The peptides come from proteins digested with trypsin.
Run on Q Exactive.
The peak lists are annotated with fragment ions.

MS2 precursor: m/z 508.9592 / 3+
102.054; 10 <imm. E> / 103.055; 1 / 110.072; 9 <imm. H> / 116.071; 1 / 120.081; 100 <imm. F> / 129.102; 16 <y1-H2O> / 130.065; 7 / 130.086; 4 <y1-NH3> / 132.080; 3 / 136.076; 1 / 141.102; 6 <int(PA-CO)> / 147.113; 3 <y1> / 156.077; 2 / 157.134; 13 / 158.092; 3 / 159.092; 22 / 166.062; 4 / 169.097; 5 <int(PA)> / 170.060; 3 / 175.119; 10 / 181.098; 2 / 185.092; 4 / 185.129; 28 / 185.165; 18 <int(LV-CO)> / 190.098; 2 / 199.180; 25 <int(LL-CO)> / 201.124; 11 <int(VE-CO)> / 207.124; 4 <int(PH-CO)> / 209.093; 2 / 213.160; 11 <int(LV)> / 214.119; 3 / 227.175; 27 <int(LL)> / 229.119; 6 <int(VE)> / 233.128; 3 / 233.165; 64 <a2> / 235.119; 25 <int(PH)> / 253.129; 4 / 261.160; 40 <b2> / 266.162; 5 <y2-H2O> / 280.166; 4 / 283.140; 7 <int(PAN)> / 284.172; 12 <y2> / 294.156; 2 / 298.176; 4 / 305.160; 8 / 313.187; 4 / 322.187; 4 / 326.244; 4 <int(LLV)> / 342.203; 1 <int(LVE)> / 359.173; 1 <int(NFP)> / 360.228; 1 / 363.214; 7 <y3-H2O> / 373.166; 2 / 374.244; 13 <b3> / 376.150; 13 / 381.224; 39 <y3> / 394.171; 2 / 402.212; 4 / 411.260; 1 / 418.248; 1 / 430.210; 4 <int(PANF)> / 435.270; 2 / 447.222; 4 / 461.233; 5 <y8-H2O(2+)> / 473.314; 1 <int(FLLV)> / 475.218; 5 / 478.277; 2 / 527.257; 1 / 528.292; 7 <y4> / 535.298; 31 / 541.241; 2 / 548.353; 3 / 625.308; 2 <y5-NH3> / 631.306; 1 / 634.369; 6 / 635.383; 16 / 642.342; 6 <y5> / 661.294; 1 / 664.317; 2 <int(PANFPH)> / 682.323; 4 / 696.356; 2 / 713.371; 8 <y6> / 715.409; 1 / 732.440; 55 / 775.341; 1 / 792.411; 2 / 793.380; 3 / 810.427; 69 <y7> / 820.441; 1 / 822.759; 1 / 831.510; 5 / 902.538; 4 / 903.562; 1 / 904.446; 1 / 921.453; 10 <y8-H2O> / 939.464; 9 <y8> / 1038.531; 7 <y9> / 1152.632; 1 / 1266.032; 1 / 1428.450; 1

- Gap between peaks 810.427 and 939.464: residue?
  The gap comes to 129.037. The residue that fits is glutamate (E), residue mass 129.043.

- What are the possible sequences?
  - LFLLVEPANFPHK [99%]
Likely also present: IAVPSIIFR [z=2] - y1 175.119, b2 185.129, y2 322.187, y3 435.270, y4 548.353, y5 635.383, y6 732.440, y7 831.510